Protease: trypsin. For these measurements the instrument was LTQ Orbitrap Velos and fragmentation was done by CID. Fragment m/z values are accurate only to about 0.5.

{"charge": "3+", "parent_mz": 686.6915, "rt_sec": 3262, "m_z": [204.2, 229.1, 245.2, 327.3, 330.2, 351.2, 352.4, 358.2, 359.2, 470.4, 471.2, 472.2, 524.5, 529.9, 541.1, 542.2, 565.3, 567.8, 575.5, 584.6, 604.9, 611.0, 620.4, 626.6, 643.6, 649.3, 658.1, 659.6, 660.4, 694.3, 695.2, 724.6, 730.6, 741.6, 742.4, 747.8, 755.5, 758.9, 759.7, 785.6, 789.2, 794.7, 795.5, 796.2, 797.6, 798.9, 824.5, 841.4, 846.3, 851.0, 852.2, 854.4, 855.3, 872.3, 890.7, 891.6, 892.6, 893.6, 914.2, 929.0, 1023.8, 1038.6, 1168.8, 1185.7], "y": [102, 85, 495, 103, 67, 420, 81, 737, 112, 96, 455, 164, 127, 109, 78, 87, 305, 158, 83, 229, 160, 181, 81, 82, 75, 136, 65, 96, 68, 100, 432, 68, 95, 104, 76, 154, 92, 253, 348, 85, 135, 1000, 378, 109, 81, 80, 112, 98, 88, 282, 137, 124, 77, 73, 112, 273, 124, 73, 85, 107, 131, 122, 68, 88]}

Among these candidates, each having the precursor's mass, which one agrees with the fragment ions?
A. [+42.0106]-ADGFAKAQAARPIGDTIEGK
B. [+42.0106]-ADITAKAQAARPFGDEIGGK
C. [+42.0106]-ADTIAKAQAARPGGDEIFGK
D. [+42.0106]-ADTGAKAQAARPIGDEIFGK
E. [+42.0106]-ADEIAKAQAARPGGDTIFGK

The answer is E. Matched b and y ions per candidate: 5 for A, 3 for B, 7 for C, 8 for D and 20 for E.

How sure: 99%
Annotation: 794.7 y16^2 or y8; 358.2 b3; 471.2 b4; 695.2 y14^2; 351.2 y3; 565.3 y5; 851.0 y17^2; 891.6 y9; 758.9 y15^2; 584.6 b11^2; 611.0 y18^3; 472.2 b4+i; 747.8 b15^2; 649.3 y19^3; 524.5 y10^2; 854.4 b17^2; 892.6 y9+i; 359.2 b3+i; 741.6 b7; 204.2 y2; 659.6 y13^2; 542.2 b5; 229.1 b2; 575.5 b11-18^2; 352.4 y3+i; 330.2 a3